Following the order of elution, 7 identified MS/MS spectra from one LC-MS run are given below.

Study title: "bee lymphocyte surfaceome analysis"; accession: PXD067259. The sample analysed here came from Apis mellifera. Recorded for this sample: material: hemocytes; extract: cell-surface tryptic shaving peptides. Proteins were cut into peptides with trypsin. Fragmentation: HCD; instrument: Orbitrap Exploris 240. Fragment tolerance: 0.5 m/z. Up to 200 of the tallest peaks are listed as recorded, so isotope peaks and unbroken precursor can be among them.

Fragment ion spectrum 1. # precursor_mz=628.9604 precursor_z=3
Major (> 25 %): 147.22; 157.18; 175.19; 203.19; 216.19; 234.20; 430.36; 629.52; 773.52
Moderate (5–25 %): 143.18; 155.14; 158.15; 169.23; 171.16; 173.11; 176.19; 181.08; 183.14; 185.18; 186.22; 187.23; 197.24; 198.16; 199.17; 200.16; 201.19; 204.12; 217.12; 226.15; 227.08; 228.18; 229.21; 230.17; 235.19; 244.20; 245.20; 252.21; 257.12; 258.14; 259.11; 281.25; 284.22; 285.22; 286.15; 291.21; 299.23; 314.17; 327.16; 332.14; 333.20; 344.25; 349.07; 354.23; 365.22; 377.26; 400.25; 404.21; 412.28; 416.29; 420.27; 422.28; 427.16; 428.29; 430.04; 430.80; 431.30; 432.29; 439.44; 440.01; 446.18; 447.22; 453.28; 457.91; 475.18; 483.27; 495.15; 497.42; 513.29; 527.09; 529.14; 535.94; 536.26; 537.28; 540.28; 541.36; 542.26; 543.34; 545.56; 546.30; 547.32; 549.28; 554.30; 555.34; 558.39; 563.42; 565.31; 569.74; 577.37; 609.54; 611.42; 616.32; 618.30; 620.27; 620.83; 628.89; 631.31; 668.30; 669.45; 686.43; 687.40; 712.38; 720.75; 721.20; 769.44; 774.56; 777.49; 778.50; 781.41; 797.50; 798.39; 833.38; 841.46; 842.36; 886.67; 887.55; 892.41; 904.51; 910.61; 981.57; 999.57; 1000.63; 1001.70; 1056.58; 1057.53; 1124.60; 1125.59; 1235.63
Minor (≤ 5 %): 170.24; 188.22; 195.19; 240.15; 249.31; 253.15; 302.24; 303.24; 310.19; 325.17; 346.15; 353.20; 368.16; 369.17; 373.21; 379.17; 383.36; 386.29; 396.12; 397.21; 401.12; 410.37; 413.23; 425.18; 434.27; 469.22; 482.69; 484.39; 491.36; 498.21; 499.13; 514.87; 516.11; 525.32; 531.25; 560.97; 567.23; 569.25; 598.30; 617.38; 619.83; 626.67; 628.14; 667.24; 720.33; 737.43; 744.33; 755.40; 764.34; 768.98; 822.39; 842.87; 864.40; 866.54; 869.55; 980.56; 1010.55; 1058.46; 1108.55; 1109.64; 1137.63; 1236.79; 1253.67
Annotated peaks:
430.36  y4
203.19  b2
234.20  y2
175.19  a2
773.52  y7
147.22  y1
541.36  y5-NH3
1000.63  y9
332.14  b3
774.56  y7 M+1
185.18  b2-H2O
558.39  y5
616.32  b6-H2O
1001.70  y9 M+1
686.43  y6
886.67  y8
999.57  b9
887.55  y8 M+1
542.26  y5-NH3 M+1
446.18  b4
1137.63  y10
617.38  b6-H2O M+1
Best hit: SDENTSNHNISQQPVSK
Confidence: almost certain
Source protein: Zinc finger CCCH domain-containing protein 14 (724937, A0A7M7G1F2)

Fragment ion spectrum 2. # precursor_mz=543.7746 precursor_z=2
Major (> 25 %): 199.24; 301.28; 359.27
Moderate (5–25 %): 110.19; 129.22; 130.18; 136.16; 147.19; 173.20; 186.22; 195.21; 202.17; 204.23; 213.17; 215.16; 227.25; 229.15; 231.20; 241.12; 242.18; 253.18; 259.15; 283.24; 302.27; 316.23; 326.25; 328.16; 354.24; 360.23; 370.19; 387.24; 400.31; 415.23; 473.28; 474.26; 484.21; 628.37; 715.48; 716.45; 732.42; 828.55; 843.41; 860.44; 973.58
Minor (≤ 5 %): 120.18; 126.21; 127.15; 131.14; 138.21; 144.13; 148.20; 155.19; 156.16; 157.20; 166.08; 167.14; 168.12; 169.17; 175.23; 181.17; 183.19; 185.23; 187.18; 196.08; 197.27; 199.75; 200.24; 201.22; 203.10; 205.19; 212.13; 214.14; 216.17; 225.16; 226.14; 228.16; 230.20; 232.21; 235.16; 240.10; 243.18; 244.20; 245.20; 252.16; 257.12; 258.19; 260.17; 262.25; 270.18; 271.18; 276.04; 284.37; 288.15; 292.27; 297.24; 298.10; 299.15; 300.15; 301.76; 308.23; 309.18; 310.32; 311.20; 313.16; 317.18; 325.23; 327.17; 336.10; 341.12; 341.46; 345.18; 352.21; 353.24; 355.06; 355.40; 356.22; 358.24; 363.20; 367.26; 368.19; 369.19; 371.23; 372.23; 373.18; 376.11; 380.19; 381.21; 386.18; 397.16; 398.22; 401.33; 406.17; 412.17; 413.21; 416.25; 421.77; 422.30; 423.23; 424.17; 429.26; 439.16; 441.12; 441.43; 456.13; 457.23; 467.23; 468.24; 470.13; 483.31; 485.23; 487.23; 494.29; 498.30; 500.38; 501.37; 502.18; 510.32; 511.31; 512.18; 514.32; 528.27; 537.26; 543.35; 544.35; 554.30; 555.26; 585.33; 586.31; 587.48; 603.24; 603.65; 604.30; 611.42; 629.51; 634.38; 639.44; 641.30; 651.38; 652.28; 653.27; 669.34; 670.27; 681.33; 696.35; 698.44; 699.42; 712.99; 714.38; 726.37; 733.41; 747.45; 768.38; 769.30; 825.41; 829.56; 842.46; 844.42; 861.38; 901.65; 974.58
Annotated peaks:
301.28  y3
715.48  y7
231.20  a2
259.15  b2
204.23  y2
147.19  y1
241.12  b2-H2O
129.22  y1-H2O
716.45  y7 M+1
186.22  y2-H2O
400.31  y4
828.55  y8
354.24  b3-H2O
628.37  y6
283.24  y3-H2O
669.34  b6-H2O
514.32  y5
698.44  y7-NH3
401.33  y4 M+1
829.56  y8 M+1
768.38  b7-H2O
629.51  y6 M+1
670.27  b6-H2O M+1
355.06  b3-H2O M+1
Best hit: EEISNNVPGK
Confidence: almost certain
Source protein: Alpha-2-macroglobulin receptor-associated protein (411533, A0A7M7R552)

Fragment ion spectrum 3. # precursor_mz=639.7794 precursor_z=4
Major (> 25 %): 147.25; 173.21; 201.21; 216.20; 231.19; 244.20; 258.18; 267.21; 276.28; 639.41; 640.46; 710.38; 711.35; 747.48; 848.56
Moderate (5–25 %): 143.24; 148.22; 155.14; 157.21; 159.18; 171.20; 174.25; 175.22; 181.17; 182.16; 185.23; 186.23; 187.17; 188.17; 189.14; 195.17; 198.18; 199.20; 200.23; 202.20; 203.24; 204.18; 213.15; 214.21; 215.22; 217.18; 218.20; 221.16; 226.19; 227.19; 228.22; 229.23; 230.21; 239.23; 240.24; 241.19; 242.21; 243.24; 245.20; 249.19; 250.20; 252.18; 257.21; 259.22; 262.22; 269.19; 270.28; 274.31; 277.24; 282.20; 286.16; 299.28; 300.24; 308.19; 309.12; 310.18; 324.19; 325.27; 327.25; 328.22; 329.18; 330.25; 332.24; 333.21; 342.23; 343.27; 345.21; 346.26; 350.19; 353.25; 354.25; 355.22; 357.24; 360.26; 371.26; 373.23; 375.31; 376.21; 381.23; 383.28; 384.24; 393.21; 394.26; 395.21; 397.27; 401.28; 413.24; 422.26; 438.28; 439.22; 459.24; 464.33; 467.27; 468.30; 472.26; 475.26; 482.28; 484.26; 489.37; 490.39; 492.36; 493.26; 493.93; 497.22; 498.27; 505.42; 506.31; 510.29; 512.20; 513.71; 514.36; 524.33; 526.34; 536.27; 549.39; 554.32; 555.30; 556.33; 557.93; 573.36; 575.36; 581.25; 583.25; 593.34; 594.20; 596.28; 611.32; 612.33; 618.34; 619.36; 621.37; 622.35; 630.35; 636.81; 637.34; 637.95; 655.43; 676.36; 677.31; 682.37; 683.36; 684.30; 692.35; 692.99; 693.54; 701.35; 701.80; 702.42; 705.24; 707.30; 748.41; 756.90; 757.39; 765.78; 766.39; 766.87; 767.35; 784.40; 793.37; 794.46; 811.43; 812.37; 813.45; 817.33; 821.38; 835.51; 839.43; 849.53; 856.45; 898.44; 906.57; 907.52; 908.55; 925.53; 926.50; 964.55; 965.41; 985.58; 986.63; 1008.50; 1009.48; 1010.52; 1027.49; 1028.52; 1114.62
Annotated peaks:
173.21  a2
710.38  b7
147.25  y1
747.48  y6
201.21  b2
276.28  y2
848.56  y7
711.35  b7 M+1
467.27  b4
748.41  y6 M+1
811.43  b8
925.53  b9
985.58  y8
849.53  y7 M+1
375.31  y3
489.37  y4
907.52  b9-H2O
926.50  b9 M+1
618.34  y5
986.63  y8 M+1
524.33  b5
1114.62  y9
812.37  b8 M+1
330.25  b3
Best hit: SIEHGGETNTEESAEHTEENVEK
Confidence: almost certain
Source protein: SH3 domain-binding glutamic acid-rich protein homolog isoform X1 (551916, A0A7M7TFY2)

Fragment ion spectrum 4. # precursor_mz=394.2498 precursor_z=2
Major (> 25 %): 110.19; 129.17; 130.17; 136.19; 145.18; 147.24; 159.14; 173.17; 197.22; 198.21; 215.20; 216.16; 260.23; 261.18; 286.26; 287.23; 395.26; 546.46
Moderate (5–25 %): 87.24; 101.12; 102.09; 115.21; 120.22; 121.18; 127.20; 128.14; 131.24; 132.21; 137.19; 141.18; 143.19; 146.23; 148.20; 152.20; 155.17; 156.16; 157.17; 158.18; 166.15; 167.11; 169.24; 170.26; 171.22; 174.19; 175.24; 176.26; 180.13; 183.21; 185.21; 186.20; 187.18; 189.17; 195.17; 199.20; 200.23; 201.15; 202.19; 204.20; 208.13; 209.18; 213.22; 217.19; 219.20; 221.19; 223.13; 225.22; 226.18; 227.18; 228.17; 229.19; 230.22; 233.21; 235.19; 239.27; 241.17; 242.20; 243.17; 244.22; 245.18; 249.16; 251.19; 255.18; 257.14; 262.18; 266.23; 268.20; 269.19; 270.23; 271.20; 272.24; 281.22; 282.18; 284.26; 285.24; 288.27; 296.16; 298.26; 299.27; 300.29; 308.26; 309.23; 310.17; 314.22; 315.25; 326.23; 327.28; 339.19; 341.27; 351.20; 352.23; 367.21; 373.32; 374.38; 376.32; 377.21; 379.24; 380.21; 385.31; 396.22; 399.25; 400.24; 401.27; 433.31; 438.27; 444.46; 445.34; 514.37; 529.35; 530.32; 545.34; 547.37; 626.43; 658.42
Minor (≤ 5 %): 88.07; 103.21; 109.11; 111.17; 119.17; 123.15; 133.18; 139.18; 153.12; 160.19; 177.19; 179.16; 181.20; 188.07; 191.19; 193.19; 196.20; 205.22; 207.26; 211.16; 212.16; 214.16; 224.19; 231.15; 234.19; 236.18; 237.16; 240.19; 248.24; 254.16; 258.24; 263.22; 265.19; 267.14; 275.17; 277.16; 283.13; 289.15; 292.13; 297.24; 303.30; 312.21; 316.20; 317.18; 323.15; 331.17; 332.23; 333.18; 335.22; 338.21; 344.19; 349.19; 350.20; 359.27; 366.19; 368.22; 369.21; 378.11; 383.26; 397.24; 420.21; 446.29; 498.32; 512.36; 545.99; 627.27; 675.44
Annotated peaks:
129.17  y1-H2O
147.24  y1
260.23  y2
215.20  a2
326.23  b3-H2O
242.20  y2-H2O
225.22  b2-H2O
373.32  y3
545.34  y5
385.31  precursor-H2O++
444.46  y4
344.19  b3
Best hit: EITAILK
Confidence: highly likely
Source protein: Upstream activation factor subunit spp27 (408520, A0A7M7R4L6)

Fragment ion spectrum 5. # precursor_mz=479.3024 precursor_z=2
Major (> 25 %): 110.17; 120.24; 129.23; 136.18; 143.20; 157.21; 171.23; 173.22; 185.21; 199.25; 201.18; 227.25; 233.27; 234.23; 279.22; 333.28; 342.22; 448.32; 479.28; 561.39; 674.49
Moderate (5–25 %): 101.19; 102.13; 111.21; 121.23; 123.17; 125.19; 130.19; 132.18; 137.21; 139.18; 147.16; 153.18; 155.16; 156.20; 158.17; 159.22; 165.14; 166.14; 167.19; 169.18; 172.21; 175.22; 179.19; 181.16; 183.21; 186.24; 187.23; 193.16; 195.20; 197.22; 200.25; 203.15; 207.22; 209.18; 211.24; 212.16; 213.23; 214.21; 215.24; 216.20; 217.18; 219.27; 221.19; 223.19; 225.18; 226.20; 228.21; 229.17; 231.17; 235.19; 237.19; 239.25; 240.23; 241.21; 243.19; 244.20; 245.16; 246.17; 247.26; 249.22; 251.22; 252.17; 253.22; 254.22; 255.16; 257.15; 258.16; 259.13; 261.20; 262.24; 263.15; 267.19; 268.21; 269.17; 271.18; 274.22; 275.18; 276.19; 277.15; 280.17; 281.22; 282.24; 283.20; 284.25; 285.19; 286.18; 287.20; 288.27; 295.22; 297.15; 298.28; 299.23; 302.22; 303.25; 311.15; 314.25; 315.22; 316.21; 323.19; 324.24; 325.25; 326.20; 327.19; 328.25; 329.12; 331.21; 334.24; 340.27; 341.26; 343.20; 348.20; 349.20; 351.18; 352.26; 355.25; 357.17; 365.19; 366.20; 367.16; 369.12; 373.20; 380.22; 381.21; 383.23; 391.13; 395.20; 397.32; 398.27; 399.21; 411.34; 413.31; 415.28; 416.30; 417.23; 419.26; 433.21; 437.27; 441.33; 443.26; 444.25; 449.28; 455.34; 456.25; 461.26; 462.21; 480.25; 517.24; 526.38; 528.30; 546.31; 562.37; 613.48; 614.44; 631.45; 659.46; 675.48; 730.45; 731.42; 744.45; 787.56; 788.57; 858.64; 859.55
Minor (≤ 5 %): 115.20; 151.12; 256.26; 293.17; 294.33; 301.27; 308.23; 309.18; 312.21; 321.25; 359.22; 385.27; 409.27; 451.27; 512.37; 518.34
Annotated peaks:
143.20  a2
171.23  b2
561.39  y5
234.23  y2
674.49  y6
333.28  y3
448.32  y4
147.16  y1
284.25  b3
787.56  y7
675.48  y6 M+1
562.37  y5 M+1
858.64  y8
788.57  y7 M+1
397.32  b4
315.22  y3-H2O
449.28  y4 M+1
153.18  b2-H2O
859.55  y8 M+1
Best hit: VAIILDVSK
Confidence: almost certain
Source protein: Mitochondrial import receptor subunit TOM7 homolog (727327, A0A7M6UD64)

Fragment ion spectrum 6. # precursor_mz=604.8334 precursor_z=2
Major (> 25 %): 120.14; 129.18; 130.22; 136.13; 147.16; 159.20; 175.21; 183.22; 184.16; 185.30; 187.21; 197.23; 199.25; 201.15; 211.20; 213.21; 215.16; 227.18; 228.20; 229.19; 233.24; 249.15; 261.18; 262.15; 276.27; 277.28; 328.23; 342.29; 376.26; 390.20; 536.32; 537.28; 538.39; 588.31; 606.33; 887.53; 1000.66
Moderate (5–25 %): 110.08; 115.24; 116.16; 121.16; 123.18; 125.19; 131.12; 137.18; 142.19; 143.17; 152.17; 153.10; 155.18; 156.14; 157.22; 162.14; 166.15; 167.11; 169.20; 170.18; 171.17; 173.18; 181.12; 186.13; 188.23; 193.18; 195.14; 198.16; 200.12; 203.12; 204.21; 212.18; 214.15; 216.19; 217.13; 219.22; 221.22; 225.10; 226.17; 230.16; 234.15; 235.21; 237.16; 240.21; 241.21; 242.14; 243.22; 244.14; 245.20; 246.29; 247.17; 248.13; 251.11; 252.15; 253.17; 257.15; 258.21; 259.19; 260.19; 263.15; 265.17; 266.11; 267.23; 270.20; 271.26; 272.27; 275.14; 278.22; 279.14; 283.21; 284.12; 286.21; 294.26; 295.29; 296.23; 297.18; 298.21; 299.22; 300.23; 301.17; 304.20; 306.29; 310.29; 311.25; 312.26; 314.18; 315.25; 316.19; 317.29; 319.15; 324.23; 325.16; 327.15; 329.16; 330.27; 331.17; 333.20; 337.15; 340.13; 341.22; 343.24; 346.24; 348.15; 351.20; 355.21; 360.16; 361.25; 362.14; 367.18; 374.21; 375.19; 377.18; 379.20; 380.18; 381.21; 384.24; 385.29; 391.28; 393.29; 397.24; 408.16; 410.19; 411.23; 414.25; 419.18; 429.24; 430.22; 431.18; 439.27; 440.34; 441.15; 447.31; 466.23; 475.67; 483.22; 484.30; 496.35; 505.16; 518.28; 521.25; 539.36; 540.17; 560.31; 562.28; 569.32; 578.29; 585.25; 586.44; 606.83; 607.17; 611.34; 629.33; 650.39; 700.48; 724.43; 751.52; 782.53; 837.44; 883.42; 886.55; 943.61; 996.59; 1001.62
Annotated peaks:
136.13  imm Y
215.16  b2
187.21  a2
536.32  y4
147.16  y1
129.18  y1-H2O
328.23  b3
197.23  b2-H2O
276.27  y2
310.29  b3-H2O
300.23  a3
560.31  b5
439.27  y3
429.24  b4
Best hit: LTLTMLPYEK
Confidence: almost certain
Source protein: Presequence protease, mitochondrial (413657, A0A7M7H675)

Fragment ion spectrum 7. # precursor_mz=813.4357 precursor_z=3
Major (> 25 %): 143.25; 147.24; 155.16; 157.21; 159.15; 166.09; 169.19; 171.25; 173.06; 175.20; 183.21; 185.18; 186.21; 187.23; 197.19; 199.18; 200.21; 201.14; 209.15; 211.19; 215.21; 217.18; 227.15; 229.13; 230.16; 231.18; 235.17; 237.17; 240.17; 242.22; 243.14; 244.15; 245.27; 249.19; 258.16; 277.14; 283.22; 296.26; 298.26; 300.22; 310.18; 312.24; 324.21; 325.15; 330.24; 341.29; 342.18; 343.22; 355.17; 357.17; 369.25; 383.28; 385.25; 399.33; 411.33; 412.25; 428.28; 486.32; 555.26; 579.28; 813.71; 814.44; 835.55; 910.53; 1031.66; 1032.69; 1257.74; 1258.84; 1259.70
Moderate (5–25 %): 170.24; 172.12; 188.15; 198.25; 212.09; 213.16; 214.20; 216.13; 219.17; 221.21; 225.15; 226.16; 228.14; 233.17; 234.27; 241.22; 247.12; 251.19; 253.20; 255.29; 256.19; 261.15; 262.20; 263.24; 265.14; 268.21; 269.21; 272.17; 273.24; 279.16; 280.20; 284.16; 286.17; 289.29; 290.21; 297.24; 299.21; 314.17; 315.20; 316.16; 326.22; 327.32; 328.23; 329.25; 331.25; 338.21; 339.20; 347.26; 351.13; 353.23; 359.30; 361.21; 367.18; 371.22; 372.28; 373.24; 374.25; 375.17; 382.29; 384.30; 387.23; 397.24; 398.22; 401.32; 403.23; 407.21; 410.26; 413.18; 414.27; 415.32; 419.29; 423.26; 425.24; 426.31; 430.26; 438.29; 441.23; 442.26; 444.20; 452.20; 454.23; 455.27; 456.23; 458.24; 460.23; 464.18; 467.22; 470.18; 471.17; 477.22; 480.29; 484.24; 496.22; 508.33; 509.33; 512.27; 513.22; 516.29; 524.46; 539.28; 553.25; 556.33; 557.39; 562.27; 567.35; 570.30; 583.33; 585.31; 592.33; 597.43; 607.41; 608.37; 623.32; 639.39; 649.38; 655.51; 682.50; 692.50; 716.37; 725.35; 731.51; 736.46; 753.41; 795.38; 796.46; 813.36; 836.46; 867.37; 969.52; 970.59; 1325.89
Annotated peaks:
1257.74  y11
1258.84  y11 M+1
171.25  b2
1031.66  y9
300.22  b3
211.19  y3++
175.20  y1
835.55  y7
157.21  y1-H2O
399.33  b4
486.32  b5
1032.69  y9 M+1
736.46  y6
836.46  y7 M+1
583.33  b6
607.41  y5
508.33  y4
Best hit: AVEVSPAVGGQSVPEPVVEVSVFR
Confidence: highly likely
Source protein: Fibrous sheath CABYR-binding protein-like (LOC113218723, A0A7M7L314)